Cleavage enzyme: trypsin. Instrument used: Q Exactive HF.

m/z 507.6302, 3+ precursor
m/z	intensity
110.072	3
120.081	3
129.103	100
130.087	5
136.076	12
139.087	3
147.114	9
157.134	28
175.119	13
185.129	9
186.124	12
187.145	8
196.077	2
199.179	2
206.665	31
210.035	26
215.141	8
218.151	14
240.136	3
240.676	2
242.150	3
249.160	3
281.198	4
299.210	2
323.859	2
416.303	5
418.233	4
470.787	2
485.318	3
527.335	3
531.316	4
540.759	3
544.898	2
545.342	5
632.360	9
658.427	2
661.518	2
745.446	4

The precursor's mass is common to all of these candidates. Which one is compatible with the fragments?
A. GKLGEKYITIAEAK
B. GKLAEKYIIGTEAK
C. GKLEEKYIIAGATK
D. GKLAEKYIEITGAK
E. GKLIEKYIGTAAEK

Candidate A: GKLGEKYITIAEAK. Number of matched b and y ions: 8 for A, 4 for B, 3 for C, 4 for D and 4 for E.

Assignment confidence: 0.99
Explained peaks: 129.103 y1-18; 130.087 y1-17; 136.076 imm Y; 147.114 y1; 186.124 b2; 218.151 y2; 281.198 b3-18; 299.210 b3; 418.233 y4; 531.316 y5; 632.360 y6; 745.446 y7